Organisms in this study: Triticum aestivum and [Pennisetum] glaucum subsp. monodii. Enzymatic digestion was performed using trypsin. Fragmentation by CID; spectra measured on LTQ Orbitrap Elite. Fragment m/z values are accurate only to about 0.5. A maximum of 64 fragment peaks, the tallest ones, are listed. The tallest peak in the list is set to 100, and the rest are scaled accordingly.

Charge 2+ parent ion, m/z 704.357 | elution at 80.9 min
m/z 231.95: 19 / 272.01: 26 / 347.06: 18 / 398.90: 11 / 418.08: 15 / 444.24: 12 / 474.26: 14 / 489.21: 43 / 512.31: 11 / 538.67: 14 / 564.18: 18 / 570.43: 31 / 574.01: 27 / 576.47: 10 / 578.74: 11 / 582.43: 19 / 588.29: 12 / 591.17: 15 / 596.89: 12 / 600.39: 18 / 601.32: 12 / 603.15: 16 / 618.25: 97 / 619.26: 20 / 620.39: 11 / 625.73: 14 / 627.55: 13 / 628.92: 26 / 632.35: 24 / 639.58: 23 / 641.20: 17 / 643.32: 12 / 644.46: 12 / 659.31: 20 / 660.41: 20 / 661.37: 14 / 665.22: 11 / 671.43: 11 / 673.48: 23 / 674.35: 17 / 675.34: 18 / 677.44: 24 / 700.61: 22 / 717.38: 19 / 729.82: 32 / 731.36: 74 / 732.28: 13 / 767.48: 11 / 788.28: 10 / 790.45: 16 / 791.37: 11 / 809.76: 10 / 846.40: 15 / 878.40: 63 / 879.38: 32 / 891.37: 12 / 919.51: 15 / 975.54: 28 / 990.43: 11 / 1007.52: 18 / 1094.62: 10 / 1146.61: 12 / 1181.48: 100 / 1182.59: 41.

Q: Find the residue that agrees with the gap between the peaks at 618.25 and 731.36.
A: The interval measures 113.11 and matches leucine or isoleucine (L/I), residue mass 113.08.

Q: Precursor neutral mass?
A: First m/z − 1.00728, then × 2: 1406.699 Da.

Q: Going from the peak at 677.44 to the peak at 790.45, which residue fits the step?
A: The distance between the peaks is 113.01, which fits the residue mass of leucine or isoleucine (L/I), 113.08.

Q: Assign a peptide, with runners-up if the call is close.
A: LISSEFIEAADGR
Reliability: secure, 99%

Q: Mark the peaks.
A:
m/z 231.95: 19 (?) / 272.01: 26 (?) / 347.06: 18 (y3) / 398.90: 11 (?) / 418.08: 15 (y4) / 444.24: 12 (?) / 474.26: 14 (?) / 489.21: 43 (y5) / 512.31: 11 (b5-H2O) / 538.67: 14 (?) / 564.18: 18 (?) / 570.43: 31 (?) / 574.01: 27 (?) / 576.47: 10 (?) / 578.74: 11 (?) / 582.43: 19 (?) / 588.29: 12 (?) / 591.17: 15 (?) / 596.89: 12 (?) / 600.39: 18 (?) / 601.32: 12 (?) / 603.15: 16 (?) / 618.25: 97 (y6) / 619.26: 20 (y6 M+1) / 620.39: 11 (?) / 625.73: 14 (?) / 627.55: 13 (?) / 628.92: 26 (?) / 632.35: 24 (?) / 639.58: 23 (?) / 641.20: 17 (?) / 643.32: 12 (?) / 644.46: 12 (?) / 659.31: 20 (b6-H2O) / 660.41: 20 (?) / 661.37: 14 (?) / 665.22: 11 (?) / 671.43: 11 (?) / 673.48: 23 (?) / 674.35: 17 (?) / 675.34: 18 (?) / 677.44: 24 (b6) / 700.61: 22 (?) / 717.38: 19 (?) / 729.82: 32 (?) / 731.36: 74 (y7) / 732.28: 13 (y7 M+1) / 767.48: 11 (?) / 788.28: 10 (?) / 790.45: 16 (b7) / 791.37: 11 (?) / 809.76: 10 (?) / 846.40: 15 (?) / 878.40: 63 (y8) / 879.38: 32 (y8 M+1) / 891.37: 12 (?) / 919.51: 15 (b8) / 975.54: 28 (?) / 990.43: 11 (b9 or y9-NH3) / 1007.52: 18 (y9) / 1094.62: 10 (y10) / 1146.61: 12 (?) / 1181.48: 100 (y11) / 1182.59: 41 (y11 M+1).

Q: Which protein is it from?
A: 4-coumarate--CoA ligase (A0A3B6MRH3, Triticum aestivum), residues 115 to 127; number of other genes with the same peptide: 2.

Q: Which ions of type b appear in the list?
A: b6, b7 and b8.